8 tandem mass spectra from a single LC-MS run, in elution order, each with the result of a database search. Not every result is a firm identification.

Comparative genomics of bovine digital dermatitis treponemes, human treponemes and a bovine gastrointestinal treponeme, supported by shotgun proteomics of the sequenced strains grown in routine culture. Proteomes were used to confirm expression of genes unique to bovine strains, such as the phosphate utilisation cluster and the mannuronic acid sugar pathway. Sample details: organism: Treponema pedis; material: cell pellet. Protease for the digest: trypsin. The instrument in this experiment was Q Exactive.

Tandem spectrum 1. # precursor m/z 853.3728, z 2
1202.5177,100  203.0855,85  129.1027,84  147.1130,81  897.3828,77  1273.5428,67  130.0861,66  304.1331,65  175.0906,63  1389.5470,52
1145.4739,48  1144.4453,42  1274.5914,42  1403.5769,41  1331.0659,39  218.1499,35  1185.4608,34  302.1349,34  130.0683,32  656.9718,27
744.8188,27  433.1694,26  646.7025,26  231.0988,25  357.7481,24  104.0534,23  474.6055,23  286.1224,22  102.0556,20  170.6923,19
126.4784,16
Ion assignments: {"y1": 147.11, "y2": 218.15, "y9": 897.38, "y12": 1202.52, "y13": 1273.54, "b2": 203.09, "b3": 304.13, "b4": 433.17, "b11": 1144.45, "y1-NH3": 130.09, "b3-H2O": 286.12, "a2": 175.09, "M immonium": 104.05}
Suggested sequence: MATEAGFTPSEGSEAAK plus a sodium ion in place of a proton (+21.982 Da), site not determined (confidence 90%)

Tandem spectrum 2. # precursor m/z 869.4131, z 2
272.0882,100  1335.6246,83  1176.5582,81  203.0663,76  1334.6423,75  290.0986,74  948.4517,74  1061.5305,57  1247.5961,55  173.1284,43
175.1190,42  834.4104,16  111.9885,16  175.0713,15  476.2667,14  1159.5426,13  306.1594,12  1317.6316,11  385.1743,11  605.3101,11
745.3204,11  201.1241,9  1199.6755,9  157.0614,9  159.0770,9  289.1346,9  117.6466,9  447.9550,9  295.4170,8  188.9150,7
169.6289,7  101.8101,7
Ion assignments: {"y1": 175.12, "y2": 306.16, "y4": 476.27, "y5": 605.31, "y7": 834.41, "y8": 948.45, "y9": 1061.53, "y10": 1176.56, "y11": 1247.60, "y12": 1334.64, "b2": 203.07, "b3": 290.10, "y2-NH3": 289.13, "y10-NH3": 1159.54, "y12-NH3": 1317.63, "b3-H2O": 272.09, "b4-H2O": 385.17, "a2": 175.07, "SA internal": 159.08, "SL-CO internal": 173.13, "SL internal": 201.12}
Suggested sequence: SDSLSADLNQTEAVMR isolated at M+1 (confidence 99%)

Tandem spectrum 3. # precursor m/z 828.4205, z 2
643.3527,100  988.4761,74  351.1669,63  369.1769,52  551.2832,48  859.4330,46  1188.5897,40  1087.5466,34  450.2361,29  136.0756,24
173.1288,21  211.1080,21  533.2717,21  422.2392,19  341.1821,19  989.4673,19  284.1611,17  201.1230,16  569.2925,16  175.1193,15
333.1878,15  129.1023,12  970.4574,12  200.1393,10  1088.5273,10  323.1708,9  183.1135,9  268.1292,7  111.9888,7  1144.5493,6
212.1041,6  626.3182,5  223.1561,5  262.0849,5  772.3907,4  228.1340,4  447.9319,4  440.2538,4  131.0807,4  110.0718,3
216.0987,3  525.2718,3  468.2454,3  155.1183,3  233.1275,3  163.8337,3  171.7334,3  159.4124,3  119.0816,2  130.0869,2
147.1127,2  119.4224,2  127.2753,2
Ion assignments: {"y1": 175.12, "y3": 333.19, "y6": 643.35, "y7": 772.39, "y8": 859.43, "y9": 988.48, "y10": 1087.55, "y11": 1188.59, "b2": 211.11, "b3": 268.13, "b4": 369.18, "b5": 468.25, "b6": 569.29, "y9-H2O": 970.46, "b4-H2O": 351.17, "b5-H2O": 450.24, "b6-H2O": 551.28, "a2": 183.11, "a4": 341.18, "a5": 440.25, "TV-CO internal": 173.13, "TV internal": 201.12, "PN internal": 212.10}
Suggested sequence: LN[-17.0265]GTVTVESEPNVGTR (confidence 65%)

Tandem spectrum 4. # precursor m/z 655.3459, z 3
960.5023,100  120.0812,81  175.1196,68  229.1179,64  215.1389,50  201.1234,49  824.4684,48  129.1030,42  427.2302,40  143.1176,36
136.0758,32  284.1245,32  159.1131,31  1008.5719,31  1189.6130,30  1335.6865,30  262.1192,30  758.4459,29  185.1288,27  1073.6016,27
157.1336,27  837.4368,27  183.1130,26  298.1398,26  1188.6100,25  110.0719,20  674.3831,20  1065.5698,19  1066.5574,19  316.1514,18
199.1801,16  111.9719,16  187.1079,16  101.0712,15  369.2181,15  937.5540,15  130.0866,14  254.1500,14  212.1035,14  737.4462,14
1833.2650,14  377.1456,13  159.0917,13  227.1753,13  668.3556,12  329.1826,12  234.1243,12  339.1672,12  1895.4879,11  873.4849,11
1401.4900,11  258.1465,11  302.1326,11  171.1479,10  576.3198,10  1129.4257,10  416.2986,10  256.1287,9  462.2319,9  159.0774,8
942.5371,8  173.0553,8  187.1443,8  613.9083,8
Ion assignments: {"y1": 175.12, "y3": 416.30, "y6": 758.45, "y7": 873.48, "y8": 960.50, "y9": 1073.60, "y10": 1188.61, "y11": 1335.69, "y11(2+)": 668.36, "b2": 229.12, "b3": 316.15, "b3-H2O": 298.14, "a2": 201.12, "DSV-H2O internal": 284.12, "DSV internal": 302.13, "NFD internal": 377.15, "F immonium": 120.08, "y10 isotope": 1189.61}
Suggested sequence: IDSVVNFDISDNEVIKR isolated at M+1 (confidence 99%)

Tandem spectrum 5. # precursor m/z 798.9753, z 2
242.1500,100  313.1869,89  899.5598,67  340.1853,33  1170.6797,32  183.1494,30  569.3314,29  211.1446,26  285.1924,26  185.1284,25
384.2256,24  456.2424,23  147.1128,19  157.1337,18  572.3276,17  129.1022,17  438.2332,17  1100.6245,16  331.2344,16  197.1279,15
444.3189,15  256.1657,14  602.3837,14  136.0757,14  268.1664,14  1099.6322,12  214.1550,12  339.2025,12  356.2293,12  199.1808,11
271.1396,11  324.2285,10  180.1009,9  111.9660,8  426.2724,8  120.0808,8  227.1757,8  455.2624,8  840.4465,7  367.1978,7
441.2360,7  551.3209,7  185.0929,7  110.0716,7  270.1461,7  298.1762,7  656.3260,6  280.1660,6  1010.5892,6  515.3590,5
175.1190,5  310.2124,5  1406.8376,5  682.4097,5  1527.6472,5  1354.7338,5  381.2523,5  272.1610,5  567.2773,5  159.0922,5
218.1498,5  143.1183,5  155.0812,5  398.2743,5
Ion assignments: {"y1": 147.11, "y2": 218.15, "y3": 331.23, "y4": 444.32, "y5": 515.36, "y6": 602.38, "y9": 899.56, "y11": 1099.63, "y12": 1170.68, "b3": 242.15, "b4": 313.19, "b5": 426.27, "y1-H2O": 129.10, "y10-H2O": 1010.59, "a3": 214.16, "a4": 285.19, "a5": 398.27, "IA-CO internal": 157.13, "PS internal": 185.09, "IA internal": 185.13, "IL-CO internal": 199.18, "IL internal": 227.18, "AIA internal": 256.17, "LSA internal": 272.16, "PSL-H2O internal": 280.17, "PSL internal": 298.18, "PSLSA internal": 456.24, "PSLSAI internal": 569.33}
Suggested sequence: AGIAIAAEPSLSAILAK isolated at M+1 (confidence 99%)

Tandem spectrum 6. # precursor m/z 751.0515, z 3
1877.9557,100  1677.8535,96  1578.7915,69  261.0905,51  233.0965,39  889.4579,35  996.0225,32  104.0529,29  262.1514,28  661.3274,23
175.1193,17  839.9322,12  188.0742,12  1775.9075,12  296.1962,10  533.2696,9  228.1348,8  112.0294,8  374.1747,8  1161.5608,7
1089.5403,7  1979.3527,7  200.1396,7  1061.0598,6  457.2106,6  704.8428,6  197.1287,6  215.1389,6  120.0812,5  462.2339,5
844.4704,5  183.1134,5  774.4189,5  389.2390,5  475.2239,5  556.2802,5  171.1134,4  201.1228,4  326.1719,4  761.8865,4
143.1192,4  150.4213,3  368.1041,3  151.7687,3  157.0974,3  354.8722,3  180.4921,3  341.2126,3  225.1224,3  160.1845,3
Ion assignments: {"y1": 175.12, "y2": 262.15, "y4": 462.23, "y5": 533.27, "y6": 661.33, "y7": 774.42, "y13(2+)": 704.84, "y15": 1578.79, "y16": 1677.85, "y18": 1877.96, "y19(2+)": 996.02, "b2": 261.09, "b3": 374.17, "b4": 475.22, "b4-H2O": 457.21, "b5-H2O": 556.28, "a2": 233.10, "GI-CO internal": 143.12, "VG internal": 157.10, "GI internal": 171.11, "TV-H2O internal": 183.11, "LT-H2O internal": 197.13, "IN-CO internal": 200.14, "TV internal": 201.12, "LT internal": 215.14, "IN internal": 228.13, "M immonium": 104.05}
Suggested sequence: MELTVVGINIAAENLQAAESR with a sodium ion in place of a proton (+21.982 Da) (unlocalised) (confidence 90%)

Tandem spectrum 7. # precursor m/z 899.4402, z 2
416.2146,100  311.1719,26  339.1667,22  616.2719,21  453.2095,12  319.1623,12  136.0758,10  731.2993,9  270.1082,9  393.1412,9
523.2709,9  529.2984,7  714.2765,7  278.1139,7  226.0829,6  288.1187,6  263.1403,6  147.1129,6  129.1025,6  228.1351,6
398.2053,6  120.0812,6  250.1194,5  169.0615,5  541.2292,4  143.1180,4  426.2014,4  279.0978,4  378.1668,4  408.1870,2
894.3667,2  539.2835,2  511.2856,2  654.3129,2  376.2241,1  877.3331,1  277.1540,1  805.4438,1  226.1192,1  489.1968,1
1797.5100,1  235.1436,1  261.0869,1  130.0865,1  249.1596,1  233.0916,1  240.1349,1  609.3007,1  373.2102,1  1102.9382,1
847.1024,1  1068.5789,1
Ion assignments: {"y1": 147.11, "y3": 319.16, "y4": 416.21, "y5": 529.30, "y7": 805.44, "b2": 169.06, "b3": 226.08, "b4": 339.17, "b5": 453.21, "b6": 616.27, "b7": 731.30, "b8": 894.37, "y1-H2O": 129.10, "y1-NH3": 130.09, "y4-H2O": 398.21, "y5-H2O": 511.29, "b7-NH3": 714.28, "b8-NH3": 877.33, "a4": 311.17, "IN internal": 228.14, "YV-CO internal": 235.14, "YL-CO internal": 249.16, "NY-CO internal": 250.12, "YV internal": 263.14, "PGD internal": 270.11, "YL internal": 277.15, "NY internal": 278.11, "YD internal": 279.10, "VYL internal": 376.22, "DYV internal": 378.17, "NYD internal": 393.14, "YVY internal": 426.20, "YVYL internal": 539.28, "YDYV internal": 541.23, "Y immonium": 136.08}
Suggested sequence: AN[-17.0265]GINYDYVYLIPGDK (confidence 75%)

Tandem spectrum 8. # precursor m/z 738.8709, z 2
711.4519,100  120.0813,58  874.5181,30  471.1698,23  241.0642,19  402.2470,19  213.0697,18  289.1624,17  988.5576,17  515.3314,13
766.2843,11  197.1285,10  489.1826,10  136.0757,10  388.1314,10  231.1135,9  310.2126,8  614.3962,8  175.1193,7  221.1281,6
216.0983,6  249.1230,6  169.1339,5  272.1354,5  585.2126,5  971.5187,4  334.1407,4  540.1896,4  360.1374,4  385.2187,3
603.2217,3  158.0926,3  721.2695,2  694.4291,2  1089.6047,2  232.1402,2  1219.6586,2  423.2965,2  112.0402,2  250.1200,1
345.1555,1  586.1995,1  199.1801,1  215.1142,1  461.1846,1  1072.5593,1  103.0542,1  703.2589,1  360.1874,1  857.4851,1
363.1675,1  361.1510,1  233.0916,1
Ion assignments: {"y1": 175.12, "y2": 232.14, "y3": 289.16, "y4": 402.25, "y5": 515.33, "y6": 614.40, "y7": 711.45, "y8": 874.52, "y9": 988.56, "y10": 1089.60, "b2": 241.06, "b3": 388.13, "b4": 489.18, "b5": 603.22, "b6": 766.28, "y1-NH3": 158.09, "y2-NH3": 215.11, "y3-NH3": 272.14, "y4-NH3": 385.22, "y7-NH3": 694.43, "y8-NH3": 857.49, "y9-NH3": 971.52, "y11-NH3": 1219.66, "b4-H2O": 471.17, "b5-H2O": 585.21, "b5-NH3": 586.20, "a2": 213.07, "a3": 360.14, "a4": 461.18, "PV-CO internal": 169.13, "PV internal": 197.13, "TN internal": 216.10, "FT-CO internal": 221.13, "FT-H2O internal": 231.11, "FT internal": 249.12, "PVI internal": 310.21, "FTN-H2O internal": 345.16, "FTN internal": 363.17, "PVIL internal": 423.30, "F immonium": 120.08, "Y immonium": 136.08}
Suggested sequence: C[+39.9949]PFTNYPVILGGR (confidence 75%)